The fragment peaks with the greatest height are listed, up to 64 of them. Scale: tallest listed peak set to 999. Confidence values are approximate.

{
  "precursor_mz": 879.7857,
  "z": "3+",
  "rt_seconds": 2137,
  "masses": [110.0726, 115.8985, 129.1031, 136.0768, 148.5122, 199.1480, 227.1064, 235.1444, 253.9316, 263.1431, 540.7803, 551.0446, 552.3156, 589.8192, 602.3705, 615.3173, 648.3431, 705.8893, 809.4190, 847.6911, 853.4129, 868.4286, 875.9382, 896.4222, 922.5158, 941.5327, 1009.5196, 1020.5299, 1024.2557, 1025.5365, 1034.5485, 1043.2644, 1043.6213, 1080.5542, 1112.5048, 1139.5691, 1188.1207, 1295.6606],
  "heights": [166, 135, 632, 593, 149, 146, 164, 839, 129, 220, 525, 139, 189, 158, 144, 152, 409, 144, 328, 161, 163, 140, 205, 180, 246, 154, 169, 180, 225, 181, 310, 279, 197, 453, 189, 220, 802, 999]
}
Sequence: YVPEKFHEQLAPEFLQELYTR
Match confidence: 0.90
Precursor mass error: +2.9 ppm
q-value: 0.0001
Protein match: Urocanate hydratase (hutU, A0A8S0W209)
Protein's organism: Acididesulfobacillus acetoxydans
Precursor neutral mass: 2636.335 Da
Order not fixed by the main ion series: Y1-V2, E4-A11, P12-F14, Q16-E17, L18-R21
Ion assignments:
110.0726  H immonium
136.0768  Y immonium
227.1064  int PE
235.1444  a(2)
263.1431  b(2)
552.3156  y(4)
615.3173  int PEFLQ
648.3431  y(10)^2
809.4190  y(6)
922.5158  y(7)
1139.5691  y(18)^2
1188.1207  y(19)^2
1295.6606  y(10)

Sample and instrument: Organism(s): Acididesulfobacillus acetoxydans. Sample conditions: strain: DSM 29876; material: cells; medium: anoxic basal medium with glycerol and yeast extract; time: mid-exponential phase; treatment: sulfate as electron acceptor (20 mM sulfate). The enzyme used for digestion was trypsin. The measurements used Orbitrap Exploris 480 as the mass spectrometer and HCD for fragmentation.